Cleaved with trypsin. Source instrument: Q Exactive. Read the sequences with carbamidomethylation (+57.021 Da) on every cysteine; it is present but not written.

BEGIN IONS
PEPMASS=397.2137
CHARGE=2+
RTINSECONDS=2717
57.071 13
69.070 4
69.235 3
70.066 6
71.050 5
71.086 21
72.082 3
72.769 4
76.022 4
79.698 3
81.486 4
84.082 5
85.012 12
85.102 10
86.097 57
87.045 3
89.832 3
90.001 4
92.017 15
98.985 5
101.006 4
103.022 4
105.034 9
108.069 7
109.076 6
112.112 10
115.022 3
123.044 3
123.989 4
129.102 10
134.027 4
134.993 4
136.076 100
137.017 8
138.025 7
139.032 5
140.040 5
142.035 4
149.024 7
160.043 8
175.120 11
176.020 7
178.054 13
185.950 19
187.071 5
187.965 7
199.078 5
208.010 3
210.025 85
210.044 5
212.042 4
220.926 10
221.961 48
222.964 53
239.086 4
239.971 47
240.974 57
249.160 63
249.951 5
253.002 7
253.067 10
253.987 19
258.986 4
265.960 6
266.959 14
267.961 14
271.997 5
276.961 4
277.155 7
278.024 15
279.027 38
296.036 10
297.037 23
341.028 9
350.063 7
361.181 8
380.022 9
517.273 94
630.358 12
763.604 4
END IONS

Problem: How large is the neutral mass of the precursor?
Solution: By the relation M = (m/z − 1.00728) × 2, M is 792.413 Da.

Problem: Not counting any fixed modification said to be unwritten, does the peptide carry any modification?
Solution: Nope.

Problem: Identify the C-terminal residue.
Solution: Residue: arginine (R).

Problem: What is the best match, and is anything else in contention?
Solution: {"YIGVGER": "probable"}

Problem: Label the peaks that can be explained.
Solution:
m/z 72.082: Imm-V
m/z 86.097: Imm-L/I
m/z 136.076: Imm-Y
m/z 175.120: y1+
m/z 249.160: a2+
m/z 277.155: b2+
m/z 361.181: y3+
m/z 517.273: y5+
m/z 630.358: y6+

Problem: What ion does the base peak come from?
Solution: The signal at m/z 136.076 corresponds to Imm-Y, namely the immonium ion of tyrosine.

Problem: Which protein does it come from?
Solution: Signal recognition particle receptor FtsY (ftsY, P10121), residues 470 to 476.

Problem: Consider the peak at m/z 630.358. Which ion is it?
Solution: The peak at m/z 630.358 is the ion y6+, which here means the last 6 residues (IGVGER), charge 1+.